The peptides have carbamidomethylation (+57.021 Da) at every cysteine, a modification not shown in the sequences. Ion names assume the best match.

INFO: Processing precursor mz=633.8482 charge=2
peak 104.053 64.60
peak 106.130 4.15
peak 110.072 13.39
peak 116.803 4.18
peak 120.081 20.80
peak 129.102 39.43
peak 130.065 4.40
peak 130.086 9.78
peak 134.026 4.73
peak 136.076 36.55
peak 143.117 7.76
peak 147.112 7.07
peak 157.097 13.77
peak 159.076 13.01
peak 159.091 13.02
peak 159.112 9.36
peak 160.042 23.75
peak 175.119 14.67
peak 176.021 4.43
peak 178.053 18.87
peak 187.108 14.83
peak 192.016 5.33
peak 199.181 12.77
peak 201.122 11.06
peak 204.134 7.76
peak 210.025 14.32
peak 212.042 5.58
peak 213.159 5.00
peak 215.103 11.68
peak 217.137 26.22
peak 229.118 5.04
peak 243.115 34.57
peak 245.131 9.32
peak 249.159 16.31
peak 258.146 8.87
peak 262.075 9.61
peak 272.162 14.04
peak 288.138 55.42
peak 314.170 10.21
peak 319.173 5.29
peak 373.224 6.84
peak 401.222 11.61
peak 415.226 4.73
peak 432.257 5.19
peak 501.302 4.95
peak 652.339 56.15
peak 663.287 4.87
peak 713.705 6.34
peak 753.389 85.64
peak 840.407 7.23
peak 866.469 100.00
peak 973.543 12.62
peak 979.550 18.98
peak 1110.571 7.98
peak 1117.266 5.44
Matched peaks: 104.05 immonium M; 129.10 a2; 136.08 immonium Y; 157.10 b2; 159.08 internal TG; 175.12 y1; 217.14 internal MI-CO; 245.13 internal MI; 258.15 internal LGS; 272.16 internal LTG; 288.14 b3; 319.17 y3; 373.22 a4; 401.22 b4; 415.23 y4-NH3; 432.26 y4; 652.34 y6; 753.39 y7; 866.47 y8; 979.55 y9
Top candidate: GVMILTGYLGSR [0.99]
PTMs: none; Neutral mass: 1265.682 Da

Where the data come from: Proteolysis: trypsin. Instrument: Orbitrap Fusion. Processing: isotope clusters collapsed and converted to charge 1; other peaks left as measured.